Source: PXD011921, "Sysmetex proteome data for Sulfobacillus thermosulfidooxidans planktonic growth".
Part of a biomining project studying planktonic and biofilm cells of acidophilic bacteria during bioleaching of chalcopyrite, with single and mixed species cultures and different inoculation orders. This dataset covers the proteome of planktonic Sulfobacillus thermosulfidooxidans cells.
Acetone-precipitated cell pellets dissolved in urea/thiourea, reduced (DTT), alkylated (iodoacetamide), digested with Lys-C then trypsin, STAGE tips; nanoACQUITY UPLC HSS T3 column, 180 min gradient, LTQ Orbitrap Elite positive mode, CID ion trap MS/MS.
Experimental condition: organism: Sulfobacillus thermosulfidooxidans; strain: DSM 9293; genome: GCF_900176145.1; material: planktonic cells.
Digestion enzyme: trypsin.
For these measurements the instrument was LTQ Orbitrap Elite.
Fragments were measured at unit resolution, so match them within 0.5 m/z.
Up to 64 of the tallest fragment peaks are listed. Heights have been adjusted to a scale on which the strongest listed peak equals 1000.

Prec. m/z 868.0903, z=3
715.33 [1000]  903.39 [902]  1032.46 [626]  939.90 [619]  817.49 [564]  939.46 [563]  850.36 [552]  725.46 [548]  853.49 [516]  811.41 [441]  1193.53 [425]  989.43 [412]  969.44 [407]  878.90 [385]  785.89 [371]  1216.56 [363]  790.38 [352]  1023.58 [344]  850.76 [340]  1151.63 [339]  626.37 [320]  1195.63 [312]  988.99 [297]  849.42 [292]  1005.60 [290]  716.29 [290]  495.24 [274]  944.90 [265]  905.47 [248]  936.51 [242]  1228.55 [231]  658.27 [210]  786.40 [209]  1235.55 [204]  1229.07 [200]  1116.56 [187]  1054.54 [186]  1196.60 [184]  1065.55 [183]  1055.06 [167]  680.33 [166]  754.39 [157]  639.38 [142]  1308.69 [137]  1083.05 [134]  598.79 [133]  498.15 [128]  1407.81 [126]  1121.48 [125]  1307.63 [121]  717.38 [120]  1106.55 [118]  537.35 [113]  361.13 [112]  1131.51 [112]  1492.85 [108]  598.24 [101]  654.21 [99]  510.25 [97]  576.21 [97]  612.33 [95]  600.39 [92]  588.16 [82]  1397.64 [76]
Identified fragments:
495.24 y4+
658.27 y5+ +Y
715.33 y6+ +G
903.39 y8+ +GM
1032.46 y9+ +E
1195.63 y10+ +Y
598.24 y10++
790.38 y13++ +QQQ
939.90 y16++ +QGL
989.43 y17++ +V
1216.56 y21++
626.37 b6+
725.46 b7+ +V
853.49 b8+ +Q
1023.58 b10+ +GL
1151.63 b11+ +Q
576.21 b11++
1407.81 b13+ +QQ
785.89 b14++ +Y
850.36 b15++ +E
878.90 b16++ +G
944.90 b17++ +M
1054.54 b19++ +GY
1193.53 b21++ +YN
1228.55 b22++ +A
510.25 b5-NH3+
1005.60 b10-H2O+
716.29 y6+ M+1
1196.60 y10+ M+1
Proposed peptide: AVLDQVVQGLQQQYEGMGYYNAK [99%]
PTMs: none | Chemical formula: C115H176N30O37S | Calculated monoisotopic mass: 2601.2533 Da | Precursor mass error: -1.6 ppm | Share of listed intensity explained: 61% | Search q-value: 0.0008 | Order not shown by the fragments: A1-V2, L3-V6, G9-L10, Y20-N21